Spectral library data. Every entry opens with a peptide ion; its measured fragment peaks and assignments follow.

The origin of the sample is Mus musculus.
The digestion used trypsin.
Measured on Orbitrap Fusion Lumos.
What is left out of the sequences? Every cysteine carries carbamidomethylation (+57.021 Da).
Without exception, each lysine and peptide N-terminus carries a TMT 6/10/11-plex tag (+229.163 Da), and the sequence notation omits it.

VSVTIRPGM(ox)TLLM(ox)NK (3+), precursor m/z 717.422
120.081 [7],
136.076 [11],
175.119 [16],
176.160 [5],
178.302 [4],
186.153 [5],
188.160 [11],
229.167 [5],
230.171 [100] tag ion,
238.119 [4],
248.172 [5],
248.181 [65],
273.213 [6],
287.192 [9],
301.244 [15] a1,
329.239 [15] b1,
345.198 [4],
372.282 [6],
376.277 [23] y1,
400.276 [5],
416.271 [8] b2,
429.293 [10],
433.298 [6],
443.290 [4] b6++,
443.792 [4],
487.345 [6] a3,
490.321 [9] y2,
501.325 [6],
515.340 [9] b3,
542.351 [7],
573.358 [14] y3-CH4SO,
616.388 [10] b4,
651.731 [5],
674.755 [23],
675.090 [51],
685.914 [10],
686.416 [16],
691.368 [5],
691.415 [8],
696.088 [6] precursor-CH4SO+++,
696.422 [11] precursor-CH4SO+++ M+1,
711.456 [6] b5-H2O,
711.958 [7],
728.451 [6],
729.473 [5] b5,
799.525 [9] y5-CH4SO,
820.455 [5],
824.990 [4],
846.453 [4],
847.514 [5],
848.016 [6],
868.546 [13] b6-NH3,
897.548 [9],
911.558 [4],
912.058 [5],
932.565 [6],
933.067 [20],
959.557 [4],
965.564 [4],
1034.589 [4],
1137.689 [6],
1277.733 [6],
1279.727 [4],
1715.011 [5]
Confidence in the match: very high